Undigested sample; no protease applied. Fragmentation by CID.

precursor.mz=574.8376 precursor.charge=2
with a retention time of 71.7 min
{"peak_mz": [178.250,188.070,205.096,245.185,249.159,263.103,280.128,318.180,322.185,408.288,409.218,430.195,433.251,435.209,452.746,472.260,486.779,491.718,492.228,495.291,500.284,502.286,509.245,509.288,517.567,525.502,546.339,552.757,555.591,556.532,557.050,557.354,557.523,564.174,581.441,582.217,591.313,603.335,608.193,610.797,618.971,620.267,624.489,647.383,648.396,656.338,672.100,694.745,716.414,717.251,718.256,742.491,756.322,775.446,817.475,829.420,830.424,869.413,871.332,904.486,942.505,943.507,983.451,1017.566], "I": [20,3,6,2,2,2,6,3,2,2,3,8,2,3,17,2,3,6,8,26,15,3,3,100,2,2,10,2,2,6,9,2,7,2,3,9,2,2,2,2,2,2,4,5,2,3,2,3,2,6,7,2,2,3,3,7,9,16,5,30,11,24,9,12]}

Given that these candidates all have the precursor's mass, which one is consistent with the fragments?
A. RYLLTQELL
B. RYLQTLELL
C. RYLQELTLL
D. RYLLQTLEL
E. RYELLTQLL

Option: A; peptide: RYLLTQELL. How many b and y ions match? 12 for A, 8 for B, 7 for C, 7 for D and 5 for E.

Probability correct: 0.99
Annotation: 245.19 (y2); 502.29 (y4); 603.34 (y5); 716.41 (y6); 433.25 (b3); 546.34 (b4); 647.38 (b5); 775.45 (b6); 904.49 (b7); 452.75 (b7^2); 1017.57 (b8); 509.29 (b8^2); 500.28 (b8-H2O^2)